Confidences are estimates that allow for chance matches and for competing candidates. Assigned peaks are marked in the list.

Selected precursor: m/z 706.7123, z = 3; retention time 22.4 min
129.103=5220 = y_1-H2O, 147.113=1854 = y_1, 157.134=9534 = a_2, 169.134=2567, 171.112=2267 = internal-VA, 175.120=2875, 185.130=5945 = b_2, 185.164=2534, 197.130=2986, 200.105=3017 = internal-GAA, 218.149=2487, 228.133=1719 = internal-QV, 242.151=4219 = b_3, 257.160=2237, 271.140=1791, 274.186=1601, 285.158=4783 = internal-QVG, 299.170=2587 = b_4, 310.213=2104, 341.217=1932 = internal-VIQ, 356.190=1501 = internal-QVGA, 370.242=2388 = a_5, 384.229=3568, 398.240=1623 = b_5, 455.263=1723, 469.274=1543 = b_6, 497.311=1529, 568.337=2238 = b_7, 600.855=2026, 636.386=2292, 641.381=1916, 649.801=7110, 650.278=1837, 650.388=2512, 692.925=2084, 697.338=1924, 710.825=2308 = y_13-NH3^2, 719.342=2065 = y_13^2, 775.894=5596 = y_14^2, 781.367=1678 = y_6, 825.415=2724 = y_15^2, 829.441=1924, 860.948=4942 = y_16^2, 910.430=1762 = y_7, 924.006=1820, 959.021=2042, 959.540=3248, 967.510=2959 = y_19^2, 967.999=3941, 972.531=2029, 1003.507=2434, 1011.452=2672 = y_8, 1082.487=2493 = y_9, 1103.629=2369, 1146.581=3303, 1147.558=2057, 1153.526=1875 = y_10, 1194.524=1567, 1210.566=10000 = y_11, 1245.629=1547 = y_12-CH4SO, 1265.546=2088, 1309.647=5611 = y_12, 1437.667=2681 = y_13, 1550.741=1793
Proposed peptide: LAGGVAVIQVGAATETEM[Oxidation]KEK, confident, 99%
Mods: oxidation on M18
Formula: C90H156N24O32S
Theoretical neutral mass: 2117.1038 Da
Precursor mass error: +5.3 ppm
Share of listed intensity explained: 56%
Bond coverage: 15 of 20
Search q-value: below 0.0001
Protein: Chaperonin GroEL (groEL, A0A8S0XW11)
Measured neutral mass: 2117.115 Da

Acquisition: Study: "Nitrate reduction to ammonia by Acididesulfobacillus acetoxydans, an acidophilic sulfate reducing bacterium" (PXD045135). The biological material was derived from Acididesulfobacillus acetoxydans. Sample conditions: strain: DSM 29876; material: cells; medium: anoxic basal medium with glycerol and yeast extract; time: mid-exponential phase; treatment: sulfate as electron acceptor (20 mM sulfate). Enzyme used for proteolysis: trypsin. Fragmentation was carried out by HCD, with Orbitrap Exploris 480 as the instrument.